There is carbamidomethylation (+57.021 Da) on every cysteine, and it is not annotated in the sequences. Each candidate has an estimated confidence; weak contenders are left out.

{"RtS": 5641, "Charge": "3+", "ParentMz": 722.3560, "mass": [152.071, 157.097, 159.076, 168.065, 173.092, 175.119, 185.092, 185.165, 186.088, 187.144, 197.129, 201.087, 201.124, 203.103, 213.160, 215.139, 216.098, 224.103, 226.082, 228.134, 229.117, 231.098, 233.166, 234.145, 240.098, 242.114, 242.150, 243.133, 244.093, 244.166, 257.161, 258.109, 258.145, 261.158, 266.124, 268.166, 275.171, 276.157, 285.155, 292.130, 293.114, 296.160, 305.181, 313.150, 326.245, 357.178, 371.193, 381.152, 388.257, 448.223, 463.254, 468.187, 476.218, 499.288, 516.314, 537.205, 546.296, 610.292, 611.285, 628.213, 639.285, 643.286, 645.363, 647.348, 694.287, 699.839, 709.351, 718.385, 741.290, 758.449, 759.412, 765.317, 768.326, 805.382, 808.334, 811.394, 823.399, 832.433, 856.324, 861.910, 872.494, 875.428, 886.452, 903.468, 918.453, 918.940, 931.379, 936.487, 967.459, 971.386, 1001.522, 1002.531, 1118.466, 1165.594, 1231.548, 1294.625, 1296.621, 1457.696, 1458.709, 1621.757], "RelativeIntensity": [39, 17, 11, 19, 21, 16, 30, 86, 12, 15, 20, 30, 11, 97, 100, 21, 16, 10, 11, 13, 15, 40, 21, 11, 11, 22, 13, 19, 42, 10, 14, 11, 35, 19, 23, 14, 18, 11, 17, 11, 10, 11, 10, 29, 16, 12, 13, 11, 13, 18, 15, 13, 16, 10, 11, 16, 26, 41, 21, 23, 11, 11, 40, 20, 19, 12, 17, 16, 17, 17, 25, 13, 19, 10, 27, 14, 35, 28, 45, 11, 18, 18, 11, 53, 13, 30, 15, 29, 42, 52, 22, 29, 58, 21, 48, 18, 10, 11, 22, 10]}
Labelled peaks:
| m/z | ion |
|---|---|
| 234.15 | y2 |
| 305.18 | y3 |
| 463.25 | y5 |
| 610.29 | y6 |
| 709.35 | y7 |
| 823.40 | y8 |
| 936.49 | y9 |
| 861.91 | y17²⁺ |
| 201.09 | b2 |
| 805.38 | y8-H2O |
| 918.45 | y9-H2O |
| 296.16 | b3-H2O |
| 173.09 | a2 |
Suggested sequence: EALENASTNAEVLNVM(+15.99)GTASK (high, 90%)
Formula: C88H149N25O36S; Theoretical neutral mass: 2164.0318 Da; Error: +6.6 ppm; Intensity explained: 11%; Bonds covered: 9 of 20; Protein: Charged multivesicular body protein 4b (vps-32.1, Q18886); Measured neutral mass: 2164.046 Da

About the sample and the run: The study covers Caenorhabditis elegans and Homo sapiens. Enzymatic digestion was performed using trypsin. Note that the data were acquired on Q Exactive HF with HCD fragmentation.